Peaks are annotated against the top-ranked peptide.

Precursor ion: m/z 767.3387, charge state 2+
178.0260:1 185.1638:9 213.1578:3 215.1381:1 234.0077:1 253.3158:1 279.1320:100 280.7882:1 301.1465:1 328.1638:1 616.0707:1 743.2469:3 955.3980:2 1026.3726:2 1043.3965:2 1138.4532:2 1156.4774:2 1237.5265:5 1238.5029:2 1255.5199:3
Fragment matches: none
Leading candidate: unknown
Precursor neutral mass: 1532.663 Da

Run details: The sample originates from Homo sapiens. Recorded for this sample: strain: HCT116; material: cells; treatment: doxorubicin and biotin; dose: doxorubicin 1 µM; biotin 50 µM; time: 24 h; medium: McCoy's 5A with dialyzed FBS; extract: streptavidin enrichment of biotinylated proteins. The protein sample was treated with trypsin for digestion. Acquisition instrument: Q Exactive. Multiply charged fragments may be listed at their singly charged m/z, since the data were charge-deconvoluted.